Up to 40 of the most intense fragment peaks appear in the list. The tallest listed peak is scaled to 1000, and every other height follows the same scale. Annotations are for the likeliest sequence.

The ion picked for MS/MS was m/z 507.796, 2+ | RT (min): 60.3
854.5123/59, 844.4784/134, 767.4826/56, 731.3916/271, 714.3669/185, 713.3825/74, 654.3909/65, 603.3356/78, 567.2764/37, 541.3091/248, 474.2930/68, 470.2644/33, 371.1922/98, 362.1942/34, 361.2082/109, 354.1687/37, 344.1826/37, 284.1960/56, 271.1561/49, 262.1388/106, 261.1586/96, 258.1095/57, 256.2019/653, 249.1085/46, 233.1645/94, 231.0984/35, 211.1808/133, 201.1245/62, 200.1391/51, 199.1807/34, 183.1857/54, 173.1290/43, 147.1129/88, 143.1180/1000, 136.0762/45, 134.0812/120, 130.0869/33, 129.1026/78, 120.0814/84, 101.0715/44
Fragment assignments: y1 +K (147.1129), y2 +D (262.1388), y3 +V (361.2082), y4 +I (474.2930), y5 +E (603.3356), y6 +Q (731.3916), y7 +I (844.4784), b2 +[Carbamidomethyl]-LI (284.1960), y1-18 (129.1026), y1-17 (130.0869), y3-17 (344.1826), y6-18 (713.3825), y6-17 (714.3669), a1 (143.1180), a2 (256.2019), internal QE (258.1095), internal IQE (371.1922), internal QEIV (470.2644), imm. Q (101.0715)
Candidate peptides: {"[Carbamidomethyl]-LIQEIVDK": "90%"}
Modified residues: carbamidomethylation on the N-terminus | Theoretical neutral mass: 1013.5757 Da | Intensity explained: 68% | Bonds covered: 7 of 7 | From protein: Fragile X messenger ribonucleoprotein 1 (FMR1, Q06787) | Position in protein: 303-310 | Observed mass: 1013.577 Da | Order taken from the database: none

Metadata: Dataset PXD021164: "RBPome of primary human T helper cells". The biological material was derived from Homo sapiens. Conditions of this sample: material: CD4+ T helper cells (TH0 culture); treatment: UV crosslinking; extract: oligo-dT RNA interactome capture eluate, RNase treated. The proteins were cleaved with trypsin. Acquisition details: instrument Q Exactive HF, fragmentation HCD.